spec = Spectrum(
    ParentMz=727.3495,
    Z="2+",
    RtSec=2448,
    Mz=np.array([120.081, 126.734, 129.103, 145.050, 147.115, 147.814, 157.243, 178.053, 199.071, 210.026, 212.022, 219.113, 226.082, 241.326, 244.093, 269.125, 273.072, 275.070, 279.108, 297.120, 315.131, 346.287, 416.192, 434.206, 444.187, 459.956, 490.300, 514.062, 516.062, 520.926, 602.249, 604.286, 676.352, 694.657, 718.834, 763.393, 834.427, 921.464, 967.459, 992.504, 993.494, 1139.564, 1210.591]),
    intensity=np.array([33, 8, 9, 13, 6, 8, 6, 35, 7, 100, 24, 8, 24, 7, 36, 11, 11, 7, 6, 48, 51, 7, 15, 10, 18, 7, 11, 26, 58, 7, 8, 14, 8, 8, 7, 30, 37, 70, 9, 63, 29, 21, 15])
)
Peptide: ENAFASASADNTKK
Match confidence: near certain, 99%
Modified residues: none
Formula: C60H96N18O24
Cleavages seen: 9 of 13
Neutral mass: 1452.684 Da
Stretches of unproven order: E1-N2, A9-D10, N11-K13
Fragment assignments: y1 (147.115), y4 (490.300), y6 (676.352), y7 (763.393), y8 (834.427), y9 (921.464), y10 (992.504), y11 (1139.564), y12 (1210.591), b2 (244.093), b3 (315.131), y1-H2O (129.103), b2-H2O (226.082), b3-H2O (297.120), b4-H2O (444.187), b6-H2O (602.249), parent-NH3²⁺ (718.834), internal AF (219.113), immonium F (120.081)

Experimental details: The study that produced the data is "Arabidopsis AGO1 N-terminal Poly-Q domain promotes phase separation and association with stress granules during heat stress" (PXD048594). Organism: Arabidopsis thaliana. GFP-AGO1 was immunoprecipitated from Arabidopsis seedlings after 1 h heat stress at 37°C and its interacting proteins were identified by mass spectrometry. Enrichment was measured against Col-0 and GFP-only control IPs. Conditions of this sample: material: seedlings, GFP immunoprecipitate. The sample was digested using trypsin. Instrument used: Q Exactive Plus.